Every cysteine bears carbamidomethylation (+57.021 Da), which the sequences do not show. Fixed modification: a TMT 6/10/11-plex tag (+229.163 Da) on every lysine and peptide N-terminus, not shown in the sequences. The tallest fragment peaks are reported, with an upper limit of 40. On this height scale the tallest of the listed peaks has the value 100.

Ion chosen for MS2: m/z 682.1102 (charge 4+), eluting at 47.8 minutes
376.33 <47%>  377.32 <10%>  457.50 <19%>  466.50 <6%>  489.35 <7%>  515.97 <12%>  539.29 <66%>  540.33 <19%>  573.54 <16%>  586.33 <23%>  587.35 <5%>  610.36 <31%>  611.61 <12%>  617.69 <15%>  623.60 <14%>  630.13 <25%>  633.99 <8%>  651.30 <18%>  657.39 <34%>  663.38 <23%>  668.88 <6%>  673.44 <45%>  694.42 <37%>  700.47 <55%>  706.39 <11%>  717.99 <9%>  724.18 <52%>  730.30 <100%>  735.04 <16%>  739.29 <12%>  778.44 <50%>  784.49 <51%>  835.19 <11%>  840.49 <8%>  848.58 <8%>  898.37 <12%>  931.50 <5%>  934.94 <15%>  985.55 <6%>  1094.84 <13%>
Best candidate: AVWPTM(+15.99)VDINSPESLTEAYK, confident
Mods: oxidation on M6
Theoretical neutral mass: 2724.4086 Da
Precursor mass error: +1.1 ppm
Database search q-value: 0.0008
Protein match: Peroxisomal acyl-coenzyme A oxidase 1 (ACOX1, Q15067)
Residues: 469-488
Peptide ends: one end was not made by the enzyme
Fragment matches: 376.33 is y1 | 539.29 is y2 | 610.36 is y3 | 739.29 is y4 | 840.49 is y5 | 633.99 is y9^2 | 848.58 is y13^2 | 898.37 is y14^2 | 586.33 is b3 | 784.49 is b5 | 931.50 is b6 | 515.97 is b7^2 | 730.30 is b11^2 | 377.32 is y1 isotope | 540.33 is y2 isotope | 587.35 is b3 isotope

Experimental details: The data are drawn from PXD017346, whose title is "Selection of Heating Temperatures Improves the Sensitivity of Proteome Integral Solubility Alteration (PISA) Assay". The material is from Homo sapiens. enzyme=trypsin. The measurements used Orbitrap Fusion as the mass spectrometer and CID for fragmentation. Fragment tolerance: 0.5 m/z.